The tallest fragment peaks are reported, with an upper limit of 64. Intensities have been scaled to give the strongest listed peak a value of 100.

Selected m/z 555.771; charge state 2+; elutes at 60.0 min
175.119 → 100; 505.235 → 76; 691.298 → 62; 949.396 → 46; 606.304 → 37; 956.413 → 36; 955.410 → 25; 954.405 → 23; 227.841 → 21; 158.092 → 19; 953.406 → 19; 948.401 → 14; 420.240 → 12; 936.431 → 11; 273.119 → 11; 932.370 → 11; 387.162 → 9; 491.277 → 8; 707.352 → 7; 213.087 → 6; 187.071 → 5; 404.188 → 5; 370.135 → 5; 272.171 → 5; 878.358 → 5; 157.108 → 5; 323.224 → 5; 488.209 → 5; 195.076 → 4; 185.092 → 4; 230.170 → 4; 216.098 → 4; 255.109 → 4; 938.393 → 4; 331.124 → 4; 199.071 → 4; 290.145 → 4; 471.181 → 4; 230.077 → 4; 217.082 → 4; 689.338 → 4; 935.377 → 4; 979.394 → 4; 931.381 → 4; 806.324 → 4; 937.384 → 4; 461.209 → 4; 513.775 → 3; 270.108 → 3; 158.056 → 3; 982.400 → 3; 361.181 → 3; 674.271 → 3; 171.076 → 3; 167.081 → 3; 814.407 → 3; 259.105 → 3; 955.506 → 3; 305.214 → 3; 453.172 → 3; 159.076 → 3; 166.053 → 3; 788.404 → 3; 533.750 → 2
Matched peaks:
- y1-H2O, 157.108
- y1-NH3, 158.092
- int AD-CO, 159.076
- y1, 175.119
- int AD, 187.071
- int DT-H2O, 199.071
- int TN, 216.098
- int DT, 217.082
- int ND, 230.077
- y2-NH3, 273.119
- y2, 290.145
- cleaved tag, 305.214
- int DTN, 331.124
- y3-NH3, 387.162
- y3, 404.188
- b1, 420.240
- y4-NH3, 488.209
- b2, 491.277
- y4, 505.235
- b3, 606.304
- y6-NH3, 674.271
- b4-H2O, 689.338
- y6, 691.298
- b4, 707.352
Suggested sequence: [TMTpro]-DADTNDR
Estimated confidence: 0.99
Mods: a TMTpro tag on the N-terminus; Molecular formula: C37[13C]7H72N12[15N]2O19; Intensity explained: 56%; Backbone bonds with an ion: 6 of 6; Protein's organism: Homo sapiens; Neutral mass: 1109.527 Da

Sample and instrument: Sample source (organism): Homo sapiens. Recorded for this sample: method: TMTpro 18-plex, Orbitrap HCD MS2. The digesting enzyme was trypsin. The fragmentation method was HCD.